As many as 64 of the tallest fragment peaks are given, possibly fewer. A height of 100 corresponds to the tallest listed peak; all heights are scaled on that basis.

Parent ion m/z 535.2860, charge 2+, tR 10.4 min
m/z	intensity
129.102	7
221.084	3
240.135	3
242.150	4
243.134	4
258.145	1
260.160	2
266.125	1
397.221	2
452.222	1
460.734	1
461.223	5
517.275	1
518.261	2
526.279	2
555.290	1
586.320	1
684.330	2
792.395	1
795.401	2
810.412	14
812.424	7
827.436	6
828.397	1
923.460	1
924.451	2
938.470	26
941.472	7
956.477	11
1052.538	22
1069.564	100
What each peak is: 260.160 y2 | 397.221 y3 | 555.290 y5 | 684.330 y6 | 812.424 y7 | 941.472 y8 | 258.145 b2 | 586.320 b5 | 810.412 b7 | 938.470 b8 | 242.150 y2-H2O | 243.134 y2-NH3 | 795.401 y7-NH3 | 923.460 y8-H2O | 924.451 y8-NH3 | 240.135 b2-H2O | 792.395 b7-H2O | 460.734 b8-H2O++ | 461.223 b8-NH3++ | 526.279 p-H2O++ | 1069.564 p
Rank 1: KEKEASHQL (99%)
Molecular formula: C45H76N14O16
Theoretical neutral mass: 1068.5564 Da
Mass error: +1.0 ppm
Backbone bonds with an ion: 8 of 8
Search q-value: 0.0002
Residues the ladder does not order: none

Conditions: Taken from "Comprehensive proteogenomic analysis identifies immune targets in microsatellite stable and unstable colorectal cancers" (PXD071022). The biological material was derived from Homo sapiens. Experimental condition: material: primary tumor tissue (large intestine); clinical group: colorectal adenocarcinoma; extract: HLA class I peptides (W6/32 immunoprecipitation). Was there a digestion step? No, the peptides were measured without protease treatment. Instrument = Orbitrap Ascend.